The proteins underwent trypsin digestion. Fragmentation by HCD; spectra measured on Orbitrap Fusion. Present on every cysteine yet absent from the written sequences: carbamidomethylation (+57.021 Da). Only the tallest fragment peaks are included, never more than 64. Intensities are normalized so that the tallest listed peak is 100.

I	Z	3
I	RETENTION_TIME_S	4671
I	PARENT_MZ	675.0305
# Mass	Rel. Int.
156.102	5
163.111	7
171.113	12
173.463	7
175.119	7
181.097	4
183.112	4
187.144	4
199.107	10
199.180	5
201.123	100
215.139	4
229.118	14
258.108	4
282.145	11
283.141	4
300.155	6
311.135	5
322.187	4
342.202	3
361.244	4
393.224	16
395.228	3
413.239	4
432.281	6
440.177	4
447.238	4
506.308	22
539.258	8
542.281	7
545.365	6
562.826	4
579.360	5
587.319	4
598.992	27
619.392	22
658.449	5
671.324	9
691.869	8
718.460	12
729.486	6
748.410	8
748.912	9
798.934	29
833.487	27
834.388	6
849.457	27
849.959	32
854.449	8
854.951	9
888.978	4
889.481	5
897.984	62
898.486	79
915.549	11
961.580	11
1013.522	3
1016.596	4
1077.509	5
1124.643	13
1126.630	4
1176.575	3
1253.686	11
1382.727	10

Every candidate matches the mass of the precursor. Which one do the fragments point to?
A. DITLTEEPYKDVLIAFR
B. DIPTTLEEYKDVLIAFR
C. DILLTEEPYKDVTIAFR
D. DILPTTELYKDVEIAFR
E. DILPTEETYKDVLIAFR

B
Looking at matched b and y ions, we get 12 for A, 18 for B, 7 for C, 11 for D and 13 for E.

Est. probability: 99%
Fragment ions:
201.123: a2
898.486: y15(2+) iso1
897.984: y15(2+)
849.959: y14(2+) iso1
798.934: y13(2+)
598.992: y15(3+)
849.457: y14(2+)
833.487: y7
506.308: y4
619.392: y5
393.224: y3
229.118: b2
1124.643: y9
718.460: y6
171.113: internal-PT-28
961.580: y8
1253.686: y10
282.145: internal-PTT-18
1382.727: y11
199.107: internal-PT
671.324: internal-PTTLEE
748.912: y12(2+) iso1
748.410: y12(2+)
691.869: y11(2+)
175.119: y1
542.281: internal-PTTLE
300.155: internal-PTT
889.481: y15-18(2+) iso1
215.139: internal-TL
181.097: internal-PT-18
322.187: y2
187.144: internal-TL-28
413.239: internal-IPTT
562.826: y9(2+)
888.978: y15-18(2+)